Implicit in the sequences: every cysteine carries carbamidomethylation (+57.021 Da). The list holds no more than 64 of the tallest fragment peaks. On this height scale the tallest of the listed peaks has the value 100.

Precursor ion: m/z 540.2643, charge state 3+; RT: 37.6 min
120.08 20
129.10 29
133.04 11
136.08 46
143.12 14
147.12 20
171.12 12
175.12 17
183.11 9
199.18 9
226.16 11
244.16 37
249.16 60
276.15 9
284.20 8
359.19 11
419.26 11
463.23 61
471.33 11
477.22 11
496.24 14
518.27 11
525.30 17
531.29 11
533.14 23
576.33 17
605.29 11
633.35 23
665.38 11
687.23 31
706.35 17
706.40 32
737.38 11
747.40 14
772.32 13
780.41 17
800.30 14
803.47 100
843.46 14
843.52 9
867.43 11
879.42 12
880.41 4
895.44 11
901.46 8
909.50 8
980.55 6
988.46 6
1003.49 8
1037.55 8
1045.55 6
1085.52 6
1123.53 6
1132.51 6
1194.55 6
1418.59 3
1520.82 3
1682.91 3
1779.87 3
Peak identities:
244.16 y2
359.19 y3
496.24 y4
533.14 b4
687.23 b6
800.30 b7
1123.53 b10
129.10 y1-18
226.16 y2-18
133.04 a1
Top hit: CPDCPGLLPLHDPK (highly likely)
Modifications: only the fixed ones; Chemical formula: C70H111N19O21S2; Calculated monoisotopic mass: 1617.7643 Da; Cleavages seen: 6 of 13; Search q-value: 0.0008

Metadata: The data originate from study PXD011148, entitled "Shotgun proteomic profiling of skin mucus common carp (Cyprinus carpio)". Sample species: Cyprinus carpio. Sample details: material: skin mucus; treatment: Ichthyophthirius multifiliis exposure by cohabitation; time: 1 day post-exposure; group: exposed 1 day. The proteins were cleaved with trypsin. Instrument of acquisition: TripleTOF 5600.